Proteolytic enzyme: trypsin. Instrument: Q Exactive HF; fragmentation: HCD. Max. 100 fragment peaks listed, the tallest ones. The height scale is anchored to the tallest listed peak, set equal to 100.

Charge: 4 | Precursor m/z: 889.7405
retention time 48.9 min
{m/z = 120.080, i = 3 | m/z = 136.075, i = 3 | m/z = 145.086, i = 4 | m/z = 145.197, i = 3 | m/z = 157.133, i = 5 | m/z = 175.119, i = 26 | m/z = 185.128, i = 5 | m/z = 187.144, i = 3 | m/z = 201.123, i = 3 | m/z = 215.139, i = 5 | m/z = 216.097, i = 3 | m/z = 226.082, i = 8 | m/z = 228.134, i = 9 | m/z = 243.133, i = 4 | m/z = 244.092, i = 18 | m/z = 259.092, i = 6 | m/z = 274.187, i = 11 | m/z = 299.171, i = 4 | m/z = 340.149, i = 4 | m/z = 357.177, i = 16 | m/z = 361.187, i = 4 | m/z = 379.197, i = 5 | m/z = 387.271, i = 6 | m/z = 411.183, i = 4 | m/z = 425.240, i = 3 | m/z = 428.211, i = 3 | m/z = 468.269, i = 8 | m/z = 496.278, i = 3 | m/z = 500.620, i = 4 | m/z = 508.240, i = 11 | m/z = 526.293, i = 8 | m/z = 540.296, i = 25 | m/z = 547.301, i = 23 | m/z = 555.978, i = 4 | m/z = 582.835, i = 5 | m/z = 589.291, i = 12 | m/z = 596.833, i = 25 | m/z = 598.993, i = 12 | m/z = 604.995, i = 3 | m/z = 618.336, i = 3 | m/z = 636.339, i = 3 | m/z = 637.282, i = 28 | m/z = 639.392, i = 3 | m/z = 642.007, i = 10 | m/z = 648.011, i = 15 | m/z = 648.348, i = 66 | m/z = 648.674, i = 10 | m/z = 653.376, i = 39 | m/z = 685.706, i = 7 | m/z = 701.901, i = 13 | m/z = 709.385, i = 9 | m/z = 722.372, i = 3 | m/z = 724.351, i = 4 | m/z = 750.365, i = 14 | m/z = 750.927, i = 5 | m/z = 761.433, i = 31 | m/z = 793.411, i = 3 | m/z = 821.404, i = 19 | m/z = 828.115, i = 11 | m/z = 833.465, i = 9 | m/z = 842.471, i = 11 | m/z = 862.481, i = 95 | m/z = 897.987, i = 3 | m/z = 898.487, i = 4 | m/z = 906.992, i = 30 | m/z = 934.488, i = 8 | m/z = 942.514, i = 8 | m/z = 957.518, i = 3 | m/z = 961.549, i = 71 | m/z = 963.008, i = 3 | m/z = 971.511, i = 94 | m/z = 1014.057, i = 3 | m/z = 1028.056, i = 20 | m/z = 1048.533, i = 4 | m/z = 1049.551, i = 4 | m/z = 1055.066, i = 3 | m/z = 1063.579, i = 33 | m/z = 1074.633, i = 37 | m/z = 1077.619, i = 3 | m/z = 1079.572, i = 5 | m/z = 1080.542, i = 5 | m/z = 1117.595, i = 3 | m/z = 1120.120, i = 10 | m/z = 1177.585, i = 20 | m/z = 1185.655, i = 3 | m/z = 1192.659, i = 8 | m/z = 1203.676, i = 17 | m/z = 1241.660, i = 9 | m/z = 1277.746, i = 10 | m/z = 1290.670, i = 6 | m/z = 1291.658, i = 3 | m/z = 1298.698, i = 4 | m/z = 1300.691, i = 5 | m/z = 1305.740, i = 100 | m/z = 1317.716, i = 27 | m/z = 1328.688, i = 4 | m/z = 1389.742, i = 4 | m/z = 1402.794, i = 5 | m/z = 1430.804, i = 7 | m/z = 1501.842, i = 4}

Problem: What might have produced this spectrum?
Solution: VNTFRPQVHLLPPPSEELALNELVTLTC(+57.02)LVR
P(correct): 99%
Alternatives: none close

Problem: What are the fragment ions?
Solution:
| m/z | ion |
|---|---|
| 1305.740 | b11 |
| 862.481 | y7 |
| 971.511 | b17++ |
| 961.549 | y8 |
| 648.348 | y5 |
| 653.376 | b11++ |
| 1074.633 | y9 |
| 1063.579 | b19++ |
| 761.433 | y6 |
| 906.992 | b16++ |
| 637.282 | internal-PPPSEE |
| 1317.716 | y11 |
| 175.119 | y1 |
| 596.833 | b10++ |
| 540.296 | b9++ |
| 547.301 | y4 |
| 1028.056 | b18++ |
| 244.092 | internal-NE |
| 1203.676 | y10 |
| 357.177 | internal-LNE |
| 648.011 | b17+++ |
| 701.901 | b12++ |
| 274.187 | y2 |
| 842.471 | b15++ |
| 828.115 | b22+++ |
| 508.240 | internal-PPPSE |
| 1277.746 | a11 |
| 1120.120 | b20++ |
| 833.465 | b15-H2O++ |
| 228.134 | internal-QV |
| 709.385 | b19+++ |
| 1241.660 | b22++ |
| 942.514 | b8 |
| 226.082 | internal-NE-H2O |
| 1192.659 | b10 |
| 468.269 | b12+++ |
| 685.706 | b18+++ |
| 1430.804 | y12 |
| 259.092 | internal-EE |
| 387.271 | y3 |
| 215.139 | internal-TL |
| 1402.794 | b12 |
| 1079.572 | b9 |
| 379.197 | internal-PPPS |
| 157.133 | internal-LA-CO |
| 1300.691 | y11-NH3 |
| 185.128 | internal-LA |
| 898.487 | b16-H2O++ M+1 |
| 500.620 | b13+++ |
| 299.171 | internal-ALN |
| 1501.842 | y13 |
| 1389.742 | b25-NH3++ |
| 243.133 | internal-EL |
| 216.097 | internal-NT |
| 1055.066 | b19-NH3++ |
| 1185.655 | y10-H2O |
| 963.008 | b17-NH3++ |
| 1117.595 | y20-NH3++ |
| 897.987 | b16-H2O++ |
| 604.995 | b16+++ |
| 120.080 | imm F |
| 428.211 | internal-ALNE |
| 618.336 | b5 |
| 201.123 | internal-VT |
| 187.144 | internal-TL-CO |

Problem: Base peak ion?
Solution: The peak at m/z 1305.740 comes from b11, that is, the first 11 residues (VNTFRPQVHLL), charge 1+.